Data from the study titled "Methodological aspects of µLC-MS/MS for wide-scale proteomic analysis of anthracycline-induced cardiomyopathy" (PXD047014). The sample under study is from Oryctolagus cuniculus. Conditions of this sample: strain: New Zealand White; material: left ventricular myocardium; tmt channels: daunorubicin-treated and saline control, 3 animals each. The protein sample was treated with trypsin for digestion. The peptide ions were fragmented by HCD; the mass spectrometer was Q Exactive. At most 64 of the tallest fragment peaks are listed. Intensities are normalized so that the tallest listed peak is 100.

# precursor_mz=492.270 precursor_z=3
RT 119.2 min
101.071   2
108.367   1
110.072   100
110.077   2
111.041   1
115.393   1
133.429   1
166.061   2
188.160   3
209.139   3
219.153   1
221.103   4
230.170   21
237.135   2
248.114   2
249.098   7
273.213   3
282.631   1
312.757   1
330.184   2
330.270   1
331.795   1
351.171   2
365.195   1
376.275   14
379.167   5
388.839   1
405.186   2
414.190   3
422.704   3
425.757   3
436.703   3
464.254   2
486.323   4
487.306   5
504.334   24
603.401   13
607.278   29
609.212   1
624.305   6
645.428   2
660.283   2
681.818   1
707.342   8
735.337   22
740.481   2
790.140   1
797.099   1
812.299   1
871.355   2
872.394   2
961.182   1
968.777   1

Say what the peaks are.
376.28 = y(1) +K(tmt) | 504.33 = y(2) +Q | 603.40 = y(3) +V | 379.17 = b(1) +(tmt)-C(mmts) | 607.28 = b(3) +LD | 735.34 = b(4) +Q | 872.39 = b(5) +H | 436.70 = b(5)^2+ | 486.32 = y(2)-H2O | 487.31 = y(2)-NH3 | 351.17 = a(1) | 464.25 = a(2) | 707.34 = a(4) | 209.14 = int(HV-CO) | 237.14 = int(HV) | 365.20 = int(QHV) | 101.07 = Imm-Q | 110.07 = Imm-H | 230.17 = whole tag

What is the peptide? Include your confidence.
1. (tmt)-C(mmts)LDQHVQK(tmt) | 0.99